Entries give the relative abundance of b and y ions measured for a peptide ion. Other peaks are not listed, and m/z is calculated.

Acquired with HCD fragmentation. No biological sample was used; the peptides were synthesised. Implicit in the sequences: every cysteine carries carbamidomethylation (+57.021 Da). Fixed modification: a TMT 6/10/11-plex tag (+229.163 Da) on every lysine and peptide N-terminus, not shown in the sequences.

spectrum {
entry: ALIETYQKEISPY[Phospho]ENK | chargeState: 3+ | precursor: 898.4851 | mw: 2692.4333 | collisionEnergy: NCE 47
| m/z | Rel. Int. | assignment |
| --- | --- | --- |
| 301.207 | 100 | b1 |
| 414.291 | 86 | b2 |
| 376.276 | 36 | y1 |
| 527.375 | 31 | b3 |
| 656.418 | 30 | b4 |
| 490.319 | 18 | y2 |
| 757.466 | 17 | b5 |
| 619.361 | 9 | y3 |
| 920.529 | 8 | b6 |
| 959.444 | 7 | y5 |
| 767.948 | 6 | b9(2+) |
| 1048.588 | 6 | b7 |
| 1046.476 | 5 | y6 |
| 703.426 | 4 | b8(2+) |
}

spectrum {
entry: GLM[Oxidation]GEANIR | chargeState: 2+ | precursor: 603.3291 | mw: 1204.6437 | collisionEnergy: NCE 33
| m/z | Rel. Int. | assignment |
| --- | --- | --- |
| 473.283 | 100 | y4 |
| 175.119 | 88 | y1 |
| 918.455 | 49 | b7 |
| 400.276 | 42 | b2 |
| 733.375 | 41 | b5 |
| 659.347 | 33 | y6 |
| 287.192 | 27 | b1 |
| 602.326 | 24 | y5 |
| 804.412 | 21 | b6 |
| 547.311 | 18 | b3 |
| 1031.539 | 17 | b8 |
| 288.203 | 14 | y2 |
| 806.383 | 10 | y7 |
| 604.333 | 6 | b4 |
| 919.467 | 6 | y8 |
| 402.246 | 4 | y3 |
}

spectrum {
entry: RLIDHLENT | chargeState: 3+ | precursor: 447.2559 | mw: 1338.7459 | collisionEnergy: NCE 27
| m/z | Rel. Int. | assignment |
| --- | --- | --- |
| 553.830 | 100 | b7(2+) |
| 432.766 | 98 | b5(2+) |
| 610.851 | 58 | b8(2+) |
| 489.308 | 45 | b6(2+) |
| 364.237 | 39 | b4(2+) |
| 727.466 | 19 | b4 |
| 120.066 | 17 | y1 |
| 234.108 | 9 | y2 |
| 864.525 | 6 | b5 |
| 363.151 | 1 | y3 |
}

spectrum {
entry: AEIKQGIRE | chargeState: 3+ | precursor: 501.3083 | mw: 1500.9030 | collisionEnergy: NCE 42
| m/z | Rel. Int. | assignment |
| --- | --- | --- |
| 543.334 | 100 | b3 |
| 450.800 | 63 | b4(2+) |
| 430.250 | 55 | b2 |
| 514.829 | 29 | b5(2+) |
| 599.882 | 29 | b7(2+) |
| 536.837 | 23 | y7(2+) |
| 301.207 | 21 | b1 |
| 601.359 | 18 | y8(2+) |
| 474.267 | 14 | y4 |
| 602.326 | 11 | y5 |
| 304.162 | 9 | y2 |
| 480.295 | 8 | y6(2+) |
| 148.060 | 7 | y1 |
| 417.246 | 3 | y3 |
| 959.584 | 2 | y6 |
}

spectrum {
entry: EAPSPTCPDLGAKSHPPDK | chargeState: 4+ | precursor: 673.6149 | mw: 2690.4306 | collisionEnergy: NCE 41
| m/z | Rel. Int. | assignment |
| --- | --- | --- |
| 614.335 | 100 | b4 |
| 685.408 | 84 | y4 |
| 430.250 | 65 | b2 |
| 588.355 | 64 | y3 |
| 376.276 | 61 | y1 |
| 343.208 | 50 | y4(2+) |
| 359.213 | 33 | b1 |
| 294.681 | 29 | y3(2+) |
| 812.435 | 20 | b6 |
| 491.303 | 19 | y2 |
| 860.493 | 17 | y12(2+) |
| 527.303 | 13 | b3 |
| 697.911 | 11 | y9(2+) |
| 754.453 | 10 | y10(2+) |
| 972.466 | 7 | b7 |
| 811.967 | 4 | y11(2+) |
| 1184.546 | 4 | b9 |
| 503.305 | 3 | y10(3+) |
| 573.998 | 3 | y12(3+) |
| 633.882 | 3 | y7(2+) |
| 669.401 | 3 | y8(2+) |
| 822.467 | 3 | y5 |
| 891.977 | 3 | b13(2+) |
| 909.499 | 3 | y6 |
| 935.493 | 2 | b14(2+) |
| 940.509 | 2 | y13(2+) |
| 991.032 | 2 | y14(2+) |
| 627.342 | 1 | y13(3+) |
| 693.375 | 1 | y15(3+) |
}

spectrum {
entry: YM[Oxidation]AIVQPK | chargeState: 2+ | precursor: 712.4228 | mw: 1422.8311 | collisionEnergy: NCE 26
| m/z | Rel. Int. | assignment |
| --- | --- | --- |
| 473.328 | 100 | y2 |
| 951.517 | 49 | b6 |
| 700.456 | 31 | y4 |
| 601.387 | 26 | y3 |
| 724.390 | 26 | b4 |
| 823.459 | 26 | b5 |
| 393.234 | 24 | b1 |
| 1031.612 | 12 | y7 |
| 813.540 | 11 | y5 |
| 884.577 | 11 | y6 |
| 540.269 | 10 | b2 |
| 611.306 | 10 | b3 |
| 376.276 | 8 | y1 |
}

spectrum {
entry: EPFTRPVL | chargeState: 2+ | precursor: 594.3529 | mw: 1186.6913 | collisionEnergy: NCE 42
| m/z | Rel. Int. | assignment |
| --- | --- | --- |
| 359.213 | 100 | b1 |
| 829.493 | 82 | y7 |
| 603.334 | 44 | b3 |
| 430.745 | 31 | b5(2+) |
| 328.223 | 21 | y3 |
| 456.266 | 20 | b2 |
| 732.440 | 19 | y6 |
| 704.382 | 18 | b4 |
| 231.170 | 13 | y2 |
| 585.372 | 9 | y5 |
| 484.324 | 6 | y4 |
| 528.806 | 6 | b7(2+) |
| 479.271 | 5 | b6(2+) |
| 132.102 | 3 | y1 |
| 366.724 | 2 | y6(2+) |
| 415.250 | 1 | y7(2+) |
}

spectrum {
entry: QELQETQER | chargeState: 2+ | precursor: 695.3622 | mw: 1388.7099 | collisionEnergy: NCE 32
| m/z | Rel. Int. | assignment |
| --- | --- | --- |
| 175.119 | 100 | y1 |
| 857.457 | 99 | b5 |
| 487.271 | 82 | b2 |
| 533.268 | 77 | y4 |
| 1215.605 | 77 | b8 |
| 1032.496 | 71 | y8 |
| 903.453 | 68 | y7 |
| 728.414 | 62 | b4 |
| 358.229 | 57 | b1 |
| 600.355 | 43 | b3 |
| 958.504 | 43 | b6 |
| 1086.563 | 32 | b7 |
| 790.369 | 26 | y6 |
| 662.310 | 15 | y5 |
| 304.162 | 10 | y2 |
| 432.220 | 10 | y3 |
}

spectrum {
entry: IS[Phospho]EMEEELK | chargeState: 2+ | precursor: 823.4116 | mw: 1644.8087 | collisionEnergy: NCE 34
| m/z | Rel. Int. | assignment |
| --- | --- | --- |
| 376.276 | 100 | y1 |
| 343.254 | 90 | b1 |
| 489.360 | 58 | y2 |
| 618.402 | 44 | y3 |
| 747.445 | 37 | y4 |
| 1007.528 | 37 | y6 |
| 1136.571 | 35 | y7 |
| 876.488 | 25 | y5 |
| 510.253 | 12 | b2 |
| 770.336 | 11 | b4 |
| 639.295 | 10 | b3 |
| 899.378 | 9 | b5 |
| 1028.421 | 8 | b6 |
| 1157.464 | 8 | b7 |
| 1270.548 | 8 | b8 |
}